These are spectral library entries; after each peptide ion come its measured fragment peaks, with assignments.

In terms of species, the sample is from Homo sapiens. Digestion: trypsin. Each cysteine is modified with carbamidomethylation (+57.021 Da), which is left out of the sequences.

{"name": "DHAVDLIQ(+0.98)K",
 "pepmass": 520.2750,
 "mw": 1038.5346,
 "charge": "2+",
 "mz": [129.1023, 130.0863, 147.1128, 156.0769, 164.0820, 225.0984, 235.0828, 236.0660, 240.1338, 253.0932, 257.1616, 258.1447, 275.1725, 276.1547, 286.1398, 306.1199, 324.1300, 325.1521, 328.1868, 371.2295, 389.2393, 399.2243, 423.1998, 427.2258, 502.3357, 502.7573, 512.3113, 538.2249, 539.2125, 617.3558, 623.3119, 633.2952, 651.3090, 715.4396, 716.4175, 764.3915, 786.4725, 787.4580, 924.5185, 1021.5321],
 "h": [42, 28, 47, 21, 9, 50, 13, 18, 15, 100, 10, 51, 12, 30, 20, 10, 42, 9, 7, 10, 10, 23, 14, 7, 8, 8, 8, 38, 8, 11, 10, 28, 77, 9, 24, 20, 17, 65, 20, 30],
 "ann": ["y1-H2O", "y1-NH3", "y1", "", "", "a2", "b2-H2O", "", "", "b2", "", "y2-H2O", "", "y2", "internal-AVD", "b3-H2O", "b3", "", "internal-VDL", "y3-H2O", "y3", "internal-AVDL", "b4", "", "", "", "", "b5", "", "y5", "a6", "b6-H2O", "b6", "", "y6", "b7", "", "y7", "y8", ""]}
Conf.: 98%